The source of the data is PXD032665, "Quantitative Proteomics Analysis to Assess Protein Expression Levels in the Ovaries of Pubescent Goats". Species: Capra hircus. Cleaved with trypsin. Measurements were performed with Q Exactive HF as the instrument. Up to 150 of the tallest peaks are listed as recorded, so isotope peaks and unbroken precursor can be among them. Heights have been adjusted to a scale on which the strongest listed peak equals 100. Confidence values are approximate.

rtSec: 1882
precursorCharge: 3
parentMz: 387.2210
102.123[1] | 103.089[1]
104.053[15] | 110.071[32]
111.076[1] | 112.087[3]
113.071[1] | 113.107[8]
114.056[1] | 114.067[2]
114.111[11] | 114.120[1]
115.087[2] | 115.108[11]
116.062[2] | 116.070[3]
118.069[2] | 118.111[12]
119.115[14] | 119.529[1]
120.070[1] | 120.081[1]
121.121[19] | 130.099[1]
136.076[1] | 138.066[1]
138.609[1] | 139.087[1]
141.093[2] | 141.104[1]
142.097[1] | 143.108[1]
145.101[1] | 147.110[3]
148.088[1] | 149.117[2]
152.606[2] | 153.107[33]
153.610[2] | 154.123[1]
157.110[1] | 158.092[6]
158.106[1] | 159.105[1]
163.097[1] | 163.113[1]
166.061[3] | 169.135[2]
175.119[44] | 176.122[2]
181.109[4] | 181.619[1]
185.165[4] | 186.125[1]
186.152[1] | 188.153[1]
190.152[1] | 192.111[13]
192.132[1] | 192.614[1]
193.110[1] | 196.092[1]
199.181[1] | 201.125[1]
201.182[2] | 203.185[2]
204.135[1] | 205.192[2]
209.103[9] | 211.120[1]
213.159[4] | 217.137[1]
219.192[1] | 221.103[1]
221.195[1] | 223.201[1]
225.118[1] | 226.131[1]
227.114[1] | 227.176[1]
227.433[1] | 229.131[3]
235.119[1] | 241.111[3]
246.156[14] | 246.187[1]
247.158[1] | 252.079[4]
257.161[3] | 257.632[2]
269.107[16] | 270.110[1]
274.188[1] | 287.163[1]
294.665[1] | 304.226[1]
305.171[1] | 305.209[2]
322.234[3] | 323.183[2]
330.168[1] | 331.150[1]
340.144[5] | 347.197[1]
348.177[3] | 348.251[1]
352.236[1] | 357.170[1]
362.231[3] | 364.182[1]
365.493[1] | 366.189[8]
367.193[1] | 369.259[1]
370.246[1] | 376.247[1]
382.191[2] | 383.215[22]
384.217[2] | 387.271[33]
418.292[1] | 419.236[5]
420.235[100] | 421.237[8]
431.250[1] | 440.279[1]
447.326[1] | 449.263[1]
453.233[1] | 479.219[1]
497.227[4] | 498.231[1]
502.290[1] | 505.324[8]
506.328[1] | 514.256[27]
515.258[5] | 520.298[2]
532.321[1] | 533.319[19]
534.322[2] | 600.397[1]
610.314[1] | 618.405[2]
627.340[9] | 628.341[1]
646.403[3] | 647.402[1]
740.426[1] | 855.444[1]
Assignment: (itraq8)-DLLMHAR
Match confidence: 99%
Explained intensity: 55%; Cleavages seen: 6 of 6; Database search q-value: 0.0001; From protein: Vacuolar protein sorting-associated protein 11 homolog (VPS11, A0A452ET33); Organism: Capra hircus; Measured neutral mass: 1158.641 Da; Residues whose order the peaks leave open: none
Interpreted peaks:
| m/z | ion |
|---|---|
| 104.053 | M immonium |
| 110.071 | H immonium |
| 111.076 | H immonium 13C |
| 112.087 | R-NH3 immonium |
| 113.107 | reporter ion |
| 114.111 | reporter ion |
| 114.120 | reporter ion |
| 115.108 | reporter ion |
| 118.111 | reporter ion |
| 119.115 | reporter ion |
| 121.121 | reporter ion |
| 157.110 | y1-H2O |
| 158.092 | y1-NH3 |
| 175.119 | y1 |
| 176.122 | y1 13C |
| 181.109 | internal HA-CO |
| 192.111 | y3^2 |
| 192.614 | y3^2 13C |
| 199.181 | internal LL-CO |
| 209.103 | internal HA |
| 227.176 | internal LL |
| 229.131 | y2-NH3 |
| 241.111 | internal MH-CO |
| 246.156 | y2 |
| 247.158 | y2 13C |
| 257.632 | y4^2 |
| 269.107 | internal MH |
| 270.110 | internal MH 13C |
| 340.144 | internal MHA |
| 366.189 | y3-NH3 |
| 367.193 | y3-NH3 13C |
| 382.191 | internal LMH |
| 383.215 | y3 |
| 384.217 | y3 13C |
| 497.227 | y4-NH3 |
| 498.231 | y4-NH3 13C |
| 505.324 | a2 |
| 506.328 | a2 13C |
| 514.256 | y4 |
| 515.258 | y4 13C |
| 533.319 | b2 |
| 534.322 | b2 13C |
| 610.314 | y5-NH3 |
| 627.340 | y5 |
| 628.341 | y5 13C |
| 646.403 | b3 |
| 647.402 | b3 13C |
| 740.426 | y6 |